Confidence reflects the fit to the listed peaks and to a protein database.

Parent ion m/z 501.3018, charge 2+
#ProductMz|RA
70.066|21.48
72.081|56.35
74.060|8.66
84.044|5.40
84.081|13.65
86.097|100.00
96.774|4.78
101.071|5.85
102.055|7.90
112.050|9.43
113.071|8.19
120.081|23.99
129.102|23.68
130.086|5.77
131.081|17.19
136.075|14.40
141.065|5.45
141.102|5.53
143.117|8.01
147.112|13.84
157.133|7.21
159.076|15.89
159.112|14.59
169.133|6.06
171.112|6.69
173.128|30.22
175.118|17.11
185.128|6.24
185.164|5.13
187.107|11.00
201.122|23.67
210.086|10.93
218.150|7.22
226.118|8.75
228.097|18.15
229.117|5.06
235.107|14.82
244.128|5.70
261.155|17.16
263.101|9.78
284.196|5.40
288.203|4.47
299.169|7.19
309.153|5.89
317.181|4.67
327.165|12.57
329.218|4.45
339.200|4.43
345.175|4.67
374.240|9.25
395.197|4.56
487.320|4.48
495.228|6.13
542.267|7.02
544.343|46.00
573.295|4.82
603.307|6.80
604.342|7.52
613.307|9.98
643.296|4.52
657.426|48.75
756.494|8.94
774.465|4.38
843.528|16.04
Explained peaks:
- Imm-V, 72.081
- Imm-T, 74.060
- Imm-K-NH3, 84.081
- Imm-L/I, 86.097
- y1-H2O, 129.102
- y1-NH3, 130.086
- a2, 131.081
- b2-H2O, 141.065
- internal LG-CO, 143.117
- y1, 147.112
- b2, 159.076
- internal SV-CO, 159.112
- internal LG, 171.112
- internal SV, 187.107
- b3-H2O, 228.097
- y2-NH3, 244.128
- y2, 261.155
- internal LGL, 284.196
- a4, 317.181
- b4-H2O, 327.165
- y6^2, 329.218
- b4, 345.175
- y3, 374.240
- y4, 487.320
- y5, 544.343
- y6, 657.426
- y7, 756.494
- y8, 843.528
Best match: GTSVLGLLNK [high, 99%]
Mods: none | Calculated monoisotopic mass: 1000.5917 Da | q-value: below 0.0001 | Observed mass: 1000.589 Da | Residues the ladder does not order: G1-T2

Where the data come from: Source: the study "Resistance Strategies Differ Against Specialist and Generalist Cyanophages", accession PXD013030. The sample: organism: Synechococcus; treatment: cyanophage infection. Digestion enzyme: trypsin. The mass spectrometer used was Q Exactive, with HCD as the fragmentation method.